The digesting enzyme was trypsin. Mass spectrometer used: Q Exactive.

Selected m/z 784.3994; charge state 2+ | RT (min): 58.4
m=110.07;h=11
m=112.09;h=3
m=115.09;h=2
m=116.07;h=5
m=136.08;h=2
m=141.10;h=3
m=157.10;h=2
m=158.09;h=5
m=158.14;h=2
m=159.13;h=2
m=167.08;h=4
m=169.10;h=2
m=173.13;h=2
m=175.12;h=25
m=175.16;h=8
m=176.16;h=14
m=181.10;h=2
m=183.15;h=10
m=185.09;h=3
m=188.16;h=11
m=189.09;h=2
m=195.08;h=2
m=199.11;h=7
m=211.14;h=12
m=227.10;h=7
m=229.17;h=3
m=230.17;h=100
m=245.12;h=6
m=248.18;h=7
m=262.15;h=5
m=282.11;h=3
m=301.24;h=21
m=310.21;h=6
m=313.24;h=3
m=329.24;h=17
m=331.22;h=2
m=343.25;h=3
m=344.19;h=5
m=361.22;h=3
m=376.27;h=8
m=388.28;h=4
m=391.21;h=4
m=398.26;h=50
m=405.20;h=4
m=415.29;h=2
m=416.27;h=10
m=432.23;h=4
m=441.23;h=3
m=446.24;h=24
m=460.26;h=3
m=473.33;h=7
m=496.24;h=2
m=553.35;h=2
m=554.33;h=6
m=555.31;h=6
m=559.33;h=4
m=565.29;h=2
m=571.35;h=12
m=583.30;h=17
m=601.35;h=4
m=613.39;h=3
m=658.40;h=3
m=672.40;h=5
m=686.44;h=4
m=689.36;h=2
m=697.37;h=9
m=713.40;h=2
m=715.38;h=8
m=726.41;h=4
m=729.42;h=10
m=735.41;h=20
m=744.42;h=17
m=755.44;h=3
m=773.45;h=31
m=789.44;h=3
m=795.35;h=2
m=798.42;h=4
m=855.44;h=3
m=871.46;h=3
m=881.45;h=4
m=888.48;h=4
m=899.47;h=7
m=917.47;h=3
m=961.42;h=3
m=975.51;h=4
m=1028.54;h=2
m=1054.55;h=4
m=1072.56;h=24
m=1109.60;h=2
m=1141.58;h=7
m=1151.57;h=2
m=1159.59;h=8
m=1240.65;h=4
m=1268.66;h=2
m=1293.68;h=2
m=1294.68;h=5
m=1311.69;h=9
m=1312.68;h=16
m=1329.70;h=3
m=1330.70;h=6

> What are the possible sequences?
(+229.16)-VS(+79.97)PSDTTPLVSR
Chance of being right: 99%
Also possible: nothing close

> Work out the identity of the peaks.
112.09 is imm(R-NH3), 158.09 is y(1)-NH3, 175.12 is y(1), 230.17 is intact tag, 245.12 is y(2)-NH3, 262.15 is y(2), 301.24 is a(1), 310.21 is int. PLV, 329.24 is b(1), 344.19 is y(3)-NH3, 361.22 is y(3), 398.26 is b(2)-H3PO4, 496.24 is b(2), 553.35 is y(5)-H2O, 554.33 is y(5)-NH3, 565.29 is a(3), 571.35 is y(5), 672.40 is y(6), 697.37 is b(5)-H3PO4, 735.41 is p-H3PO4 2+, 755.44 is y(7)-H2O, 773.45 is y(7), 795.35 is b(5), 798.42 is b(6)-H3PO4, 888.48 is y(8), 899.47 is b(7)-H3PO4, 975.51 is y(9), 1054.55 is y(10)-H2O, 1072.56 is y(10), 1109.60 is b(9)-H3PO4, 1141.58 is y(11)-H3PO4

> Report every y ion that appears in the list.
y1, y2, y3, y5, y6, y7, y8, y9 and y10.

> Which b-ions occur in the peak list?
b1, b2 and b5.

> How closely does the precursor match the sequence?
Referenced to the computed m/z of 784.4001, the error is -1.0 ppm.

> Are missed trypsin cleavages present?
No missed sites.